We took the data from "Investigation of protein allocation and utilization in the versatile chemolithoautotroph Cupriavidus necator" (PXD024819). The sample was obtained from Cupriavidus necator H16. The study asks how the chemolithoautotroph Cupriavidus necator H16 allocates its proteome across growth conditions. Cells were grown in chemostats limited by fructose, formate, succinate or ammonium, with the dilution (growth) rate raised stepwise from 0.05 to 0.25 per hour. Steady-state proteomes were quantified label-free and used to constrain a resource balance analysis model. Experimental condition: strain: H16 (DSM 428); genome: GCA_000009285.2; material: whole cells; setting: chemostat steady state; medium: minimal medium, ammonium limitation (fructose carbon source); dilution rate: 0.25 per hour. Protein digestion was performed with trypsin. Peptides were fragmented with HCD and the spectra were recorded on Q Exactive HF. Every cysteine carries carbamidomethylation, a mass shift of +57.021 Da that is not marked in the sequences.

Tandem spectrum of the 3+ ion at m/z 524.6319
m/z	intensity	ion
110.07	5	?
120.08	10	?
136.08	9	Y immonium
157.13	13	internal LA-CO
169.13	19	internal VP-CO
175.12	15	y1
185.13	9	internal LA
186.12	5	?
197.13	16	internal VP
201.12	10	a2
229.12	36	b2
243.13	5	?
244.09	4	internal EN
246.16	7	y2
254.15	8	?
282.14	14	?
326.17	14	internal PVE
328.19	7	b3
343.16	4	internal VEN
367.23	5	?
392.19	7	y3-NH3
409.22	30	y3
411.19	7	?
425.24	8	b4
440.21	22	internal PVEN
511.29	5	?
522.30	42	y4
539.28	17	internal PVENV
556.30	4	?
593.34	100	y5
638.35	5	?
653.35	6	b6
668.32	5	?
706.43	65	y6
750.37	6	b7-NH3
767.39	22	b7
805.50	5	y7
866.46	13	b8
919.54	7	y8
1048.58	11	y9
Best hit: IDVPVENVLAIYAR, near certain
Formula: C72H118N18O21 | Calculated mass: 1570.8719 Da | Explained intensity: 87% | Cleavages seen: 12 of 13 | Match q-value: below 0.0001 | Protein's organism: Cupriavidus necator